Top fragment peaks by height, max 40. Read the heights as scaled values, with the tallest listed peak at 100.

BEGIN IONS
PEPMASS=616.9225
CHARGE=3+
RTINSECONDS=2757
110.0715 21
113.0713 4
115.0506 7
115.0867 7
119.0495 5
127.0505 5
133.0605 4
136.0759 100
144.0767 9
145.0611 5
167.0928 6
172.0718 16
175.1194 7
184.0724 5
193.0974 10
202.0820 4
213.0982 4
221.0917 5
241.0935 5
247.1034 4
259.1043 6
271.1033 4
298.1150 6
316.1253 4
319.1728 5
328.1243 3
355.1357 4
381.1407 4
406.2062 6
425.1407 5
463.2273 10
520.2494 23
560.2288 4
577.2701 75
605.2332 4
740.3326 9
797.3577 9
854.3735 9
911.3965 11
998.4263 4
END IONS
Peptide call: [Carbamidomethyl]-GGSGGSYGGGGSGGGYGGGSGSR - 65%; none of these - 35%
Fragment ions:
- 115.0506: b1
- 127.0505: internal GS-H2O
- 136.0759: imm Y
- 144.0767: a2
- 145.0611: internal GS
- 172.0718: b2
- 175.1194: y1
- 184.0724: internal GSG-H2O
- 193.0974: internal YG-CO
- 202.0820: internal GSG
- 221.0917: internal YG
- 241.0935: b3-H2O
- 259.1043: b3
- 298.1150: b4-H2O
- 316.1253: b4
- 319.1728: y3
- 355.1357: b5-H2O
- 406.2062: y4
- 463.2273: y5
- 520.2494: y6
- 577.2701: y7
- 605.2332: b7-H2O
- 740.3326: y8
- 797.3577: y9
- 854.3735: y10
- 911.3965: y11
- 998.4263: y12

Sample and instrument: The sample was obtained from Homo sapiens. Sample details: material: skin stratum corneum (tape strip); clinical group: normal skin. Digestion of the proteins employed trypsin. Instrument: Q Exactive (fragmentation by HCD).